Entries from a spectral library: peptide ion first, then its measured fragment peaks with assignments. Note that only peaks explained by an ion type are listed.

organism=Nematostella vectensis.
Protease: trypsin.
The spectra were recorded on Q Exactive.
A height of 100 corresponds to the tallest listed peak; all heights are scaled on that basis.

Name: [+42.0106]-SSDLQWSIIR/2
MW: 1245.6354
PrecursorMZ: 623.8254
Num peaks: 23
101.071 18 imm. Q
102.055 20 a1
158.092 16 y1-NH3
175.118 84 y1
199.071 30 b2-H2O
201.122 14 SI internal
203.066 22 SD internal
242.149 15 LQ internal
271.175 24 y2-NH3
288.201 32 y2
314.097 39 b3-H2O
315.144 10 QW internal
332.108 28 b3
401.285 18 y3
417.195 9 a4
445.191 10 b4
488.316 44 y4
657.368 10 y5-NH3
674.396 100 y5
785.425 30 y6-NH3
802.450 40 y6
915.531 19 y7
1030.562 17 y8
Estimated confidence: secure

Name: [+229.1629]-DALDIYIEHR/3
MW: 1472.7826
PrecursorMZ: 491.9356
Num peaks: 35
102.055 2 imm. E
110.071 17 imm. H
112.087 2 imm. R-NH3
136.075 79 imm. Y
158.092 4 y1-NH3
175.119 30 y1
212.108 1 y3-H2O++
230.170 4 tag ion
249.097 5 EH-H2O internal
249.159 12 IY-CO internal
267.108 4 EH internal
277.154 1 IY internal
294.167 1 y2-H2O
295.151 5 y2-NH3
312.177 40 y2
345.197 8 b1
359.187 2 y5++
380.192 1 IEH internal
388.238 5 a2
416.233 25 b2
423.209 4 y3-H2O
424.191 4 y3-NH3
441.220 23 y3
501.322 1 a3
529.317 17 b3
554.303 29 y4
644.344 100 b4
700.339 2 y5-NH3
717.365 28 y5
729.431 4 a5
757.428 17 b5
830.448 2 y6
892.494 2 a6
920.492 4 b6
945.474 2 y7
Estimated confidence: secure